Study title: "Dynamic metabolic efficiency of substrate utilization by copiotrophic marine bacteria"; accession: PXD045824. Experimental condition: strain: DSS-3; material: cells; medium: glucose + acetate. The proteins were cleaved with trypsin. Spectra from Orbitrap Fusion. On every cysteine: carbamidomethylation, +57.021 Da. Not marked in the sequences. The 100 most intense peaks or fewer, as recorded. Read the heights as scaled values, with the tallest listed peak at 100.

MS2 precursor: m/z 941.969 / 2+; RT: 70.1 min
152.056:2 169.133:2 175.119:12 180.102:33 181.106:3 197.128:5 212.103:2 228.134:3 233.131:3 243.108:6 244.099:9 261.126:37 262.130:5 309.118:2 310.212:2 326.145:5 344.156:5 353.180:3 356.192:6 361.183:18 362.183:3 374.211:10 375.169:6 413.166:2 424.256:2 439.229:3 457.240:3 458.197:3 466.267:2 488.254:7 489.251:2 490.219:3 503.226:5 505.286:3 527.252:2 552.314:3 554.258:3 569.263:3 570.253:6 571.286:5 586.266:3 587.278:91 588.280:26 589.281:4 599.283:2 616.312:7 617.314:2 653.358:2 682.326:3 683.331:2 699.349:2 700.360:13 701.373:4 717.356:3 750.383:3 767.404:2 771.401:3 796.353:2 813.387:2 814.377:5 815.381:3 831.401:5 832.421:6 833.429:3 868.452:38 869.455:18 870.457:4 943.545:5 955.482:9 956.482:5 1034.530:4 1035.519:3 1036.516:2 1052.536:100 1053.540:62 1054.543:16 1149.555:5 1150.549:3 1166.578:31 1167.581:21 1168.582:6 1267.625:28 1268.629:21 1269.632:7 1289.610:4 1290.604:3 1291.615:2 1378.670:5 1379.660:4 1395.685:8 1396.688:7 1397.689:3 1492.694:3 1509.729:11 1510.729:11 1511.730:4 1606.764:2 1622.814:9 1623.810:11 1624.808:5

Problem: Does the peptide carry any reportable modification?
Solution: Yes, oxidation on M2.

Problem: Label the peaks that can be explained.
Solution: y(1) = 175.119, b(2)-CH4SO = 197.128, internal-NP = 212.103, internal-LN = 228.134, a(2) = 233.131, internal-NQ = 243.108, b(2) = 261.126, b(2) M+1 = 262.130, b(3)-CH4SO = 310.212, y(3)-NH3 = 344.156, internal-PSPA = 353.180, internal-LNQ = 356.192, y(3) = 361.183, y(3) M+1 = 362.183, b(3) = 374.211, internal-M(ox)LN = 375.169, internal-PEGE = 413.166, b(4)-CH4SO = 424.256, internal-LNQT = 457.240, internal-NQTN = 458.197, internal-PSPAL = 466.267, b(4) = 488.254, internal-M(ox)LNQ = 503.226, b(5)-CH4SO = 552.314, y(5)-H2O = 569.263, y(5)-NH3 = 570.253, y(5) = 587.278, y(5) M+1 = 588.280, y(5) M+2 = 589.281, b(5)-NH3 = 599.283, b(5) = 616.312, b(5) M+1 = 617.314, b(6)-CH4SO = 653.358, b(6)-H2O = 699.349, y(6) = 700.360, b(6) = 717.356, b(7)-CH4SO = 767.404, y(7) = 771.401, b(7)-H2O = 813.387, b(7)-NH3 = 814.377, b(7)-NH3 M+1 = 815.381, b(7) = 831.401, y(8) = 868.452, y(8) M+1 = 869.455, y(8) M+2 = 870.457, y(9) = 955.482, y(9) M+1 = 956.482, y(10)-H2O = 1034.530, y(10)-NH3 = 1035.519, y(10)-NH3 M+1 = 1036.516, y(10) = 1052.536, y(10) M+1 = 1053.540, y(10) M+2 = 1054.543, y(11)-NH3 = 1149.555, y(11)-NH3 M+1 = 1150.549, y(11) = 1166.578, y(11) M+1 = 1167.581, y(11) M+2 = 1168.582, y(12) = 1267.625, y(12) M+1 = 1268.629, y(12) M+2 = 1269.632, y(13)-NH3 = 1378.670, y(13) = 1395.685, y(13) M+1 = 1396.688, y(13) M+2 = 1397.689, y(14)-NH3 = 1492.694, y(14) = 1509.729, y(14) M+1 = 1510.729, y(14) M+2 = 1511.730, y(15) = 1622.814, y(15) M+1 = 1623.810, y(15) M+2 = 1624.808

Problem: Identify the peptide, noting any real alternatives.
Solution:
1. IM(ox)LNQTNPSPALPEGER 99%